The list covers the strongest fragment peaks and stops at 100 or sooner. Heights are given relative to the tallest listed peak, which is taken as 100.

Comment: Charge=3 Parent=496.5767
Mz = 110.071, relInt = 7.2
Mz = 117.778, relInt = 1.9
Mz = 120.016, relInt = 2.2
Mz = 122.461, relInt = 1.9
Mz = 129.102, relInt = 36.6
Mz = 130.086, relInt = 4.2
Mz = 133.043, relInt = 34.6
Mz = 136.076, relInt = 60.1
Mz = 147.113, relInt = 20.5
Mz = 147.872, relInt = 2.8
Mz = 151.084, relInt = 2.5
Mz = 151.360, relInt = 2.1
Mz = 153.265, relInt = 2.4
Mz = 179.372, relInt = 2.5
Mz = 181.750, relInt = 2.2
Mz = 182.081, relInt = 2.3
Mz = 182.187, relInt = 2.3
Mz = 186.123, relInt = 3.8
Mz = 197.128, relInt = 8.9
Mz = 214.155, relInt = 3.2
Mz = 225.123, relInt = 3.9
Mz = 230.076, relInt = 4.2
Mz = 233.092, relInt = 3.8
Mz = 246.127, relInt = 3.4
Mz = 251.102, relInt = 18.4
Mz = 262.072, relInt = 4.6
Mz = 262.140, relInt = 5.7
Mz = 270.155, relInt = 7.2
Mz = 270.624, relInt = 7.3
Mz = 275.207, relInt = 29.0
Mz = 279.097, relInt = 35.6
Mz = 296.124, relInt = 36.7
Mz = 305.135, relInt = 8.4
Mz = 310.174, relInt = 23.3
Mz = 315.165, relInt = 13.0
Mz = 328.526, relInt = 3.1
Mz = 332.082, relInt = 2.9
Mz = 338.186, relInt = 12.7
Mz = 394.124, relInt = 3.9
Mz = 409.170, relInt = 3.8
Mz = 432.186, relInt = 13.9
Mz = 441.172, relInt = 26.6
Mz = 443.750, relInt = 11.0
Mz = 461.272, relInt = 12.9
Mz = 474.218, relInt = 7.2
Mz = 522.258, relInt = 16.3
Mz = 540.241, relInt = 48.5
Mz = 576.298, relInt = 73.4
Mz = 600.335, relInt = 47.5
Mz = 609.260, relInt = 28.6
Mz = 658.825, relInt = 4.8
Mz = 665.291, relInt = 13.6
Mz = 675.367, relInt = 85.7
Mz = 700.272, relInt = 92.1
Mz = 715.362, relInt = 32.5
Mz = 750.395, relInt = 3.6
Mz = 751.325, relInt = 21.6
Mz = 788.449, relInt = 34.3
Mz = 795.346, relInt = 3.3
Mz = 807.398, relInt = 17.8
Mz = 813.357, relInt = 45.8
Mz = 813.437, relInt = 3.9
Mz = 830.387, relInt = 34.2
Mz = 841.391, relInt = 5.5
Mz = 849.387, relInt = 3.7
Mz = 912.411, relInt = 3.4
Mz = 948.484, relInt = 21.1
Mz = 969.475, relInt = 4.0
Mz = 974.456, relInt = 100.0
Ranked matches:
1. HDSTVC[Carbamidomethyl]LVDADKK (prob. 99%)
Modified residues: carbamidomethylation on C6
Molecular formula: C61H102N18O23S
Calculated monoisotopic mass: 1486.7086 Da
Error: -0.2 ppm
Share of listed intensity explained: 49%
Measured neutral mass: 1486.708 Da
Residues whose order the peaks leave open: H1-T4, A10-D11
Peak annotations: 110.071 -> immonium H | 129.102 -> y1-H2O | 130.086 -> y1-NH3 | 133.043 -> immonium C(cam) | 147.113 -> y1 | 270.624 -> b5(2+) | 275.207 -> y2 | 315.165 -> int. ADK | 338.186 -> y6(2+) | 441.172 -> b4 | 461.272 -> y4 | 540.241 -> b5 | 576.298 -> y5 | 675.367 -> y6 | 700.272 -> b6 | 788.449 -> y7 | 795.346 -> b7-H2O | 813.357 -> b7 | 948.484 -> y8

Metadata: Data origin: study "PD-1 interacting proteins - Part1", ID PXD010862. The sample was taken from Mus musculus. Recorded for this sample: material: CD4+ effector T cells; extract: Strep-Tactin affinity purification of PD-1 complexes. Enzyme used for proteolysis: trypsin. The peptides were measured on Orbitrap Fusion Lumos. Processing: isotope clusters collapsed and converted to charge 1; other peaks left as measured.